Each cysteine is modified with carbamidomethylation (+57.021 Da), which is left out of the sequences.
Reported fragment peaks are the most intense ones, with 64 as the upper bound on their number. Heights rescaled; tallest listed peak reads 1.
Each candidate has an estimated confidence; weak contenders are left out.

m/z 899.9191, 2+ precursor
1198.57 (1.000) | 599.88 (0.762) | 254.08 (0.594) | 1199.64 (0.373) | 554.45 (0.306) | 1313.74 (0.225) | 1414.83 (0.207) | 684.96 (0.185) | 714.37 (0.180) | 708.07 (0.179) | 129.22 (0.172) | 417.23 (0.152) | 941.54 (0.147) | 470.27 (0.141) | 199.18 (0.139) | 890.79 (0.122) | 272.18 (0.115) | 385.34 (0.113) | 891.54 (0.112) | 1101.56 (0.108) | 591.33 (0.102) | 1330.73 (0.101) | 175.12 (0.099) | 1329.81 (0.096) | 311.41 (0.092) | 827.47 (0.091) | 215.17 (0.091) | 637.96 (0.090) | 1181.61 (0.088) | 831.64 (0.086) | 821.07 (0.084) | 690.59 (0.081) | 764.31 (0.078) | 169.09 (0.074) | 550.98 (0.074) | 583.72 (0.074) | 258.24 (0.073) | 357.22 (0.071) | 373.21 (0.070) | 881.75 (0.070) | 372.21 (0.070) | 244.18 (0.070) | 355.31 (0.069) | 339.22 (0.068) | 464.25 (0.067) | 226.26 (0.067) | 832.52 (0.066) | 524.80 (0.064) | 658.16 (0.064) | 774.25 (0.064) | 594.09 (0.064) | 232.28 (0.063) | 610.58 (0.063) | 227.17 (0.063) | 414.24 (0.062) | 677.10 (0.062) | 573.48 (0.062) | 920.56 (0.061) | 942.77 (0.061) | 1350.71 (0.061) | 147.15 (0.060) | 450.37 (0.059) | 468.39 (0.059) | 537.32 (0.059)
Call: GTIITDPCNLCHGQGR
How sure: secure
Mods: only the fixed ones | Molecular formula: C72H119N25O25S2 | Calculated monoisotopic mass: 1797.8250 Da | Mass error: -0.8 ppm | Share of listed intensity explained: 63% | Cleavages seen: 13 of 15 | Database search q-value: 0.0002 | Precursor neutral mass: 1797.824 Da | Residues the ladder does not order: G1-T2, G13-Q14
Annotation: [(175.12, "y1"), (232.28, "y2"), (417.23, "y4"), (554.45, "y5"), (714.37, "y6"), (827.47, "y7"), (941.54, "y8"), (1101.56, "y9"), (1198.57, "y10"), (599.88, "y10^2"), (1313.74, "y11"), (1414.83, "y12"), (708.07, "y12^2"), (821.07, "y14^2"), (272.18, "b3"), (385.34, "b4"), (215.17, "y2-17"), (537.32, "y5-17"), (1181.61, "y10-17"), (254.08, "b3-18"), (468.39, "b5-18"), (244.18, "a3"), (357.22, "a4"), (573.48, "a6"), (890.79, "precursor-18^2"), (1199.64, "y10+i")]

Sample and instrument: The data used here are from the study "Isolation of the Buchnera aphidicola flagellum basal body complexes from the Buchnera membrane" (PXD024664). Biological source: Buchnera aphidicola str. APS (Acyrthosiphon pisum). Conditions of this sample: strain: APS (symbiont of Acyrthosiphon pisum); material: Buchnera cells isolated from pea aphids; host: Acyrthosiphon pisum line LSR1, 4th instar. Proteins were cut into peptides with trypsin. The mass spectrometer was Orbitrap Fusion. Expect fragment mass errors of up to 0.5 m/z.